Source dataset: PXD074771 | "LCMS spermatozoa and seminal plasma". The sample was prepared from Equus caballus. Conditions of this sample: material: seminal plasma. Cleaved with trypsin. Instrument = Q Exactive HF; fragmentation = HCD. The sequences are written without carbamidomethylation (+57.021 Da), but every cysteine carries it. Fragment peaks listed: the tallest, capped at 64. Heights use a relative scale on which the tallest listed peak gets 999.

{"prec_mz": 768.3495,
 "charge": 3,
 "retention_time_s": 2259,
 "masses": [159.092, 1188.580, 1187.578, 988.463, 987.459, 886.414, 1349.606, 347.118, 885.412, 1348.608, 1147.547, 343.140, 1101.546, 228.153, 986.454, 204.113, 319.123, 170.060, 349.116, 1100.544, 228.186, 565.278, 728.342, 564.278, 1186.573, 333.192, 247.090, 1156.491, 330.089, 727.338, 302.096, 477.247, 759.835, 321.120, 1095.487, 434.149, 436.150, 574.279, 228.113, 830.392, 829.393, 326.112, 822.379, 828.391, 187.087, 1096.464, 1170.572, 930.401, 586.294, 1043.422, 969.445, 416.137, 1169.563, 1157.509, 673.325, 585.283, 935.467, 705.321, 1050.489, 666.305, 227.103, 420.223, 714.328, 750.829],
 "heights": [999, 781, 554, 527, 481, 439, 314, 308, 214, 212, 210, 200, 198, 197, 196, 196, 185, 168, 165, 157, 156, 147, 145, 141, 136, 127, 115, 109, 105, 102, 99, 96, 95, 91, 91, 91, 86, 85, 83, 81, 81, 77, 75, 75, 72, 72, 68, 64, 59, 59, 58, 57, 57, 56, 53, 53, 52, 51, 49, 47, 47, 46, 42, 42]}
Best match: IGCWRPCPEPDLTECVWK (90%)
Theoretical neutral mass: 2302.0333 Da; Matched intensity: 22%; Bonds covered: 8 of 17; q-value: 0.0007; Order not fixed by the main ion series: G2-R5, P6-C7, P8-E9, T13-V16, W17-K18
Interpreted peaks: immonium W = 159.092 | y2 = 333.192 | y9-H2O^2 = 565.278 | y9^2 = 574.279 | b5 = 673.325 | y6 = 822.379 | y14-NH3^2 = 885.412 | b7 = 930.401 | y7 = 935.467 | y8 = 1050.489 | y17^2 = 1095.487 | y9 = 1147.547 | b9 = 1156.491
Likely also present: TDSFYRWCSLTGTYSGSWK [z=3] - y3 = 420.223 | y4 = 477.247 | y5 = 564.278 | y6 = 727.338 | y7 = 828.391 | y9 = 986.454 | y11 = 1186.573